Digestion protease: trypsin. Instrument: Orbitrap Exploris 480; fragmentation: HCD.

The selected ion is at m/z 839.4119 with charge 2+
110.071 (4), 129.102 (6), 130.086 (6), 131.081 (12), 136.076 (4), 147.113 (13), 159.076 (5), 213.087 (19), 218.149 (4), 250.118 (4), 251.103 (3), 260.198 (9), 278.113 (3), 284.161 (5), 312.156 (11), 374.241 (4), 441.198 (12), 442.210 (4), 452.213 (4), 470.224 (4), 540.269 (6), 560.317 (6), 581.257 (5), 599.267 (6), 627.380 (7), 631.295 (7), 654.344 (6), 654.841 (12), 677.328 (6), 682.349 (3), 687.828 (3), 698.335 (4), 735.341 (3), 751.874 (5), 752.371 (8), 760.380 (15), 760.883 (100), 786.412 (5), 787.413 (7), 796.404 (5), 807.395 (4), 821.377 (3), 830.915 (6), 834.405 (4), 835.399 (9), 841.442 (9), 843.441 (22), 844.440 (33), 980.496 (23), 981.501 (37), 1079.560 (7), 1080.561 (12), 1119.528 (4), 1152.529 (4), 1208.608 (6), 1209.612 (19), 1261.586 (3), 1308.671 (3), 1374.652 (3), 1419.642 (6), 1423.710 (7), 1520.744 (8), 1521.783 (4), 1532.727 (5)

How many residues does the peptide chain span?
Number of residues: 15.

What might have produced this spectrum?
- SAPDVEVHGPEWNLK	fairly confident

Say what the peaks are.
110.07 -> Imm-H, 129.10 -> y1-18, 130.09 -> y1-17, 131.08 -> a2, 147.11 -> y1, 159.08 -> b2, 260.20 -> y2, 312.16 -> PDV internal, 374.24 -> y3, 441.20 -> PDVE internal, 452.21 -> b5-18, 470.22 -> b5, 540.27 -> PDVEV internal, 560.32 -> y4, 581.26 -> b6-18, 599.27 -> b6, 654.34 -> y11^2, 677.33 -> PDVEVH internal, 698.34 -> b7, 751.87 -> y13-17^2, 752.37 -> y13-17^2 13C, 760.38 -> y13^2, 786.41 -> y6, 807.40 -> a8, 835.40 -> b8, 843.44 -> y7, 980.50 -> y8, 1079.56 -> y9, 1208.61 -> y10

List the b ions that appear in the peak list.
b2, b5, b6, b7 and b8.

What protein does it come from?
AHNAK nucleoprotein (Ahnak, E9Q616), residues 619 to 633.

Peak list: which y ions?
y1, y2, y3, y4, y6, y7, y8, y9, y10, y11 and y13.